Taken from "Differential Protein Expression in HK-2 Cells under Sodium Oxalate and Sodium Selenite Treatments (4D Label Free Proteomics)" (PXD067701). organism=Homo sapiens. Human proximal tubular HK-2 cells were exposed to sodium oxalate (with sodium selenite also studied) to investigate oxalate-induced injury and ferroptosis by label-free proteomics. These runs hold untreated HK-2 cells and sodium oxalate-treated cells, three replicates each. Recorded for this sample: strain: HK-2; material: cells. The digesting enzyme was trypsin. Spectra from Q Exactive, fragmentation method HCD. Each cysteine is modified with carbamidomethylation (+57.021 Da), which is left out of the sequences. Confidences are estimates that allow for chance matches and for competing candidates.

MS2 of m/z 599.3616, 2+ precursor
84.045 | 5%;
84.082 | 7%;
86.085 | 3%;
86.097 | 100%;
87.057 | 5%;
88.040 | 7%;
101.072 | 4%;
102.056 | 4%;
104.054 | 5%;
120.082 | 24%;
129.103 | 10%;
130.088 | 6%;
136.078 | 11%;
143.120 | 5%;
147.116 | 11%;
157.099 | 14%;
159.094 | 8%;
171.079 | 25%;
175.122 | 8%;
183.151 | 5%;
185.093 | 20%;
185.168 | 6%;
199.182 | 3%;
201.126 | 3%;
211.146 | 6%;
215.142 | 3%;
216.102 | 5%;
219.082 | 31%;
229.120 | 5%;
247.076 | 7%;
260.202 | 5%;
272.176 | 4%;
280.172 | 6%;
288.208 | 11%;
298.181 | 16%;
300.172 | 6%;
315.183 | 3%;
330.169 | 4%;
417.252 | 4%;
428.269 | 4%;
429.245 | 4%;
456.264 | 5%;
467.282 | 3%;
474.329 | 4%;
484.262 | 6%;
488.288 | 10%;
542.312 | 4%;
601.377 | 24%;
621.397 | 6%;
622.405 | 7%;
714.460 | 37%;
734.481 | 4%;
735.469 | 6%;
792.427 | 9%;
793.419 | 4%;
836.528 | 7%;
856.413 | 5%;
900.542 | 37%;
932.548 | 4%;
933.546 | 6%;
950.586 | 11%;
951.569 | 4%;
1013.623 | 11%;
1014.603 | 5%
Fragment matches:
m/z 175.12: y1
m/z 288.21: y2
m/z 417.25: y3
m/z 488.29: y4
m/z 601.38: y5
m/z 714.46: y6
m/z 900.54: y7
m/z 1013.62: y8
m/z 185.09: b2
m/z 298.18: b3
m/z 484.26: b4
m/z 280.17: b3-H2O
m/z 157.10: a2
m/z 456.26: a4
m/z 183.15: internal-PL-CO
m/z 211.15: internal-PL
m/z 300.17: internal-LW
m/z 84.05: Imm-E-H2O
m/z 86.10: Imm-L/I
m/z 102.06: Imm-E
m/z 159.09: Imm-W
Assignment: SPLWLLAELR
Estimated probability: 99%
Runners-up: none
Modifications: none | Chemical formula: C57H92N14O14 | Calculated mass: 1196.6917 Da | Error: +14.1 ppm | Cleavages seen: 8 of 9 | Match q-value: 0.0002 | Protein: Serine/threonine-protein kinase 11-interacting protein (STK11IP, Q8N1F8) | Residues: 273-282 | Measured neutral mass: 1196.709 Da | Specificity: one end was not made by the enzyme